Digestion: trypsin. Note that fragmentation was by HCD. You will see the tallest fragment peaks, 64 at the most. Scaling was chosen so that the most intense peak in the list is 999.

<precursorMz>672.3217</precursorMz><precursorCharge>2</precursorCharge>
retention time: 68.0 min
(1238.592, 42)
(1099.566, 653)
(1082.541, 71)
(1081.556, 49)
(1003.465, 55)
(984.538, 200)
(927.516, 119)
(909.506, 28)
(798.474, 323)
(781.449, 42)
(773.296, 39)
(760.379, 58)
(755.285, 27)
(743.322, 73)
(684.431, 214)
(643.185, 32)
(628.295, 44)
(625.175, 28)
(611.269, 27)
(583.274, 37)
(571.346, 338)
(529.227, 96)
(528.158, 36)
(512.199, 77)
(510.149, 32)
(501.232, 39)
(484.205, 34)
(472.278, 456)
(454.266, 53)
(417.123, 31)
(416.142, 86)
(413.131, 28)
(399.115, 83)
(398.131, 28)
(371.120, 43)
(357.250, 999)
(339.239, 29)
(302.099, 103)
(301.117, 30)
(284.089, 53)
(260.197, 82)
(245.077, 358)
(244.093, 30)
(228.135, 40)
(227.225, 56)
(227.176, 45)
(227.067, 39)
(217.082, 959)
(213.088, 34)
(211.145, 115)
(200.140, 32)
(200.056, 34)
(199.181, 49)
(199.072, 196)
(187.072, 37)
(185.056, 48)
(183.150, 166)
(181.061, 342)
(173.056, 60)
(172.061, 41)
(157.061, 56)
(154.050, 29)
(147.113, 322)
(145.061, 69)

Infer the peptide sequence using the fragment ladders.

For precursor m/z 672.3217 and charge 2+: neutral mass 1342.629 Da.

We read the y series from the C-terminus, starting from water plus a proton (19.018):
y1 147.113: +128.095 = K
y2 260.197: +113.084 = L/I
y3 357.250: +97.053 = P
y4 472.278: +115.028 = D
y5 571.346: +99.068 = V
y6 684.431: +113.085 = L/I
y7 798.474: +114.043 = N
y8 927.516: +129.042 = E
y9 984.538: +57.022 = G
y10 1099.566: +115.028 = a gap consistent with D
From the end of the y ladder to the whole peptide (MH+): 244.07 = a gap consistent with D + E, or M(+15.99) + P

Reading the b ions from the N-terminus, with a proton (1.007) as the start:
b2 245.077: +244.070 = a gap consistent with D + E, or M(+15.99) + P
b4 417.123: +172.046 = a gap consistent with D + G
b? 773.296: +356.173 = unidentified residues

From these steps alone: [gap 244.070][gap 115.028]GENLVDPLK. Mass does not tell L from I, so L stands for either.

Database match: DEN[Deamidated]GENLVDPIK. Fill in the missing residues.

244.070 = DE (calculated 244.070)
115.028 = N[Deamidated] (calculated 115.027)
The whole peptide comes to 1342.625 Da, against 1342.629 measured.

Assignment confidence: near certain
Fragment annotation: 145.061 -> internal N[Deamidated]G-CO, 147.113 -> y1, 173.056 -> internal N[Deamidated]G, 183.150 -> internal PI-CO, 187.072 -> internal GE, 200.140 -> internal NL-CO, 211.145 -> internal PI, 213.088 -> internal DP, 217.082 -> a2, 227.067 -> b2-H2O, 228.135 -> internal NL, 244.093 -> internal EN, 245.077 -> b2, 260.197 -> y2, 284.089 -> internal EN[Deamidated]G-H2O, 301.117 -> internal GEN, 302.099 -> internal EN[Deamidated]G, 339.239 -> y3-H2O, 357.250 -> y3, 399.115 -> b4-H2O, 416.142 -> internal N[Deamidated]GEN, 417.123 -> b4, 454.266 -> y4-H2O, 472.278 -> y4, 528.158 -> b5-H2O, 571.346 -> y5, 643.185 -> b6-NH3, 684.431 -> y6, 755.285 -> b7-H2O, 773.296 -> b7, 781.449 -> y7-NH3, 798.474 -> y7, 909.506 -> y8-H2O, 927.516 -> y8, 984.538 -> y9, 1081.556 -> y10-H2O, 1082.541 -> y10-NH3, 1099.566 -> y10